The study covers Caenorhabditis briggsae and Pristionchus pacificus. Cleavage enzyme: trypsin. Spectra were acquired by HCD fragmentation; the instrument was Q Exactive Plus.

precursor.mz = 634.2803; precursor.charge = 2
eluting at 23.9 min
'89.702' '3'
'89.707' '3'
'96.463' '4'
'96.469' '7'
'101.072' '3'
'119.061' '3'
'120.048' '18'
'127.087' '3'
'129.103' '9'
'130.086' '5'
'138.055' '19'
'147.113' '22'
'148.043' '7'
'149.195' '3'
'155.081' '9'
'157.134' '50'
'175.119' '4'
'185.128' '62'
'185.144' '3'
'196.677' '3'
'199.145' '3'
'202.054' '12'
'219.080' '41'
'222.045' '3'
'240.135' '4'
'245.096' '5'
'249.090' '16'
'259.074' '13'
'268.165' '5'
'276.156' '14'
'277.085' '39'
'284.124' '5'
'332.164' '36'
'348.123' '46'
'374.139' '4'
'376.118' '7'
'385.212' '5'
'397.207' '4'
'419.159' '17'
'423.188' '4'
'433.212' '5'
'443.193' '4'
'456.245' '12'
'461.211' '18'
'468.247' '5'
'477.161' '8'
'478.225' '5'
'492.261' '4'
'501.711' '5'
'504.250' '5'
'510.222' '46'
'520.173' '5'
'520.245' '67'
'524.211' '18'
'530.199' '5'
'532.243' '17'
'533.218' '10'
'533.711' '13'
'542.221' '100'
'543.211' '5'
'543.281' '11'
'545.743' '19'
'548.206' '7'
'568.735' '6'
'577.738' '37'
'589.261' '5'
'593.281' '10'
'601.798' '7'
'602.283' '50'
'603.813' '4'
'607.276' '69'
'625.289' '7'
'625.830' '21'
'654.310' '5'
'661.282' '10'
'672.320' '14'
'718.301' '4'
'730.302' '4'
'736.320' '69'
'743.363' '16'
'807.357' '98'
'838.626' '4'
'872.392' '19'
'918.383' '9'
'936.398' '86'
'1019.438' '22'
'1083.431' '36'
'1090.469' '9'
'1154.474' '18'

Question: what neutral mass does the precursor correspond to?
1266.546 Da, the result of (m/z minus 1.00728) times 2.

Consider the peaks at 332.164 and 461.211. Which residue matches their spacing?
They sit 129.047 apart, and that matches glutamate (E) (residue mass 129.043).

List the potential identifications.
IAM(ox)EAESPM(ox)EK (prob. 99%)

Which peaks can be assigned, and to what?
542.22 -> y9++, 807.36 -> y7+, 936.40 -> y8+, 607.28 -> y5+, 736.32 -> y6+, 520.25 -> y4+, 185.13 -> b2+, 157.13 -> a2+, 602.28 -> prec-CH4SO++, 510.22 -> y9-CH4SO++, 348.12 -> internal-AM(ox)E, 219.08 -> internal-AM(ox), 277.09 -> internal-M(ox)E, 577.74 -> y10++, 1083.43 -> y9+, 332.16 -> b3+, 1019.44 -> y9-CH4SO+, 147.11 -> y1+, 545.74 -> y10-CH4SO++, 1154.47 -> y10+, 461.21 -> b4+, 419.16 -> internal-AM(ox)EA, 532.24 -> b5+, 743.36 -> y7-CH4SO+, 249.09 -> internal-M(ox)E-CO, 672.32 -> y6-CH4SO+, 276.16 -> y2+, 259.07 -> internal-M(ox)E-H2O, 533.71 -> y9-NH3++, 456.25 -> y4-CH4SO+, 543.28 -> y5-CH4SO+, 533.22 -> y9-H2O++, 661.28 -> b6+, 1090.47 -> y10-CH4SO+, 129.10 -> y1-H2O+, 918.38 -> y8-H2O+, 568.74 -> y10-H2O++, 504.25 -> a5+, 433.21 -> a4+, 245.10 -> internal-PM(ox), 268.17 -> b3-CH4SO+, 589.26 -> y5-H2O+, 468.25 -> b5-CH4SO+, 130.09 -> y1-NH3+, 423.19 -> y3+, 718.30 -> y6-H2O+, 730.30 -> b7-H2O+, 374.14 -> internal-PM(ox)E, 443.19 -> b4-H2O+, 397.21 -> b4-CH4SO+

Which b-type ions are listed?
b2, b3, b4, b5 and b6.

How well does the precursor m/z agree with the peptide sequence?
Computed m/z 634.2809, giving -0.9 ppm error.